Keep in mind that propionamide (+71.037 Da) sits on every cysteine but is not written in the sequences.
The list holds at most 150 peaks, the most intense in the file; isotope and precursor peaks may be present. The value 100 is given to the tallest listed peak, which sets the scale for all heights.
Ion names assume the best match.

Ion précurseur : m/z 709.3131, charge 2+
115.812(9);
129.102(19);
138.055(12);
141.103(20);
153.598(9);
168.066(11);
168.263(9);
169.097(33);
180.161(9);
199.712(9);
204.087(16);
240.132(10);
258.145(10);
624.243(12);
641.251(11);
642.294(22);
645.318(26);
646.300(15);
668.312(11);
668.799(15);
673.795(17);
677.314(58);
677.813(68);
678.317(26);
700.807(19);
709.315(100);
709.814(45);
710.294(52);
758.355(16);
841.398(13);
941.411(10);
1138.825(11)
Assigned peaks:
* 758.355 = y6
* 673.795 = y11 2+
* 169.097 = b2
* 129.102 = y1-H2O
* 258.145 = y2-NH3
* 841.398 = y7-CH4SO
* 141.103 = a2
* 677.314 = precursor-CH4SO 2+
* 700.807 = precursor-NH3 2+
* 709.315 = precursor 2+
* 677.813 = precursor-CH4SO 2+ 13C
* 678.317 = precursor-CH4SO 2+ 13C2
* 709.814 = precursor 2+ 13C
Leading candidate: APENTM(ox)HAM(ox)QQK 90%
PTMs: oxidation on M6 and oxidation on M9 | Formula: C56H92N18O21S2 | Theoretical neutral mass: 1416.6126 Da | Intensity explained: 61% | Bonds covered: 3 of 11 | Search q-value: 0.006 | Organism: Bos taurus | Order not fixed by the main ion series: E3-M6, H7-K12

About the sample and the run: The sample is from Bos taurus. Experimental condition: strain: German Holstein; material: kidney cortex and medulla; medium: total mixed ration, 15% crude protein. The digesting enzyme was trypsin. Data acquired on Q Exactive HF.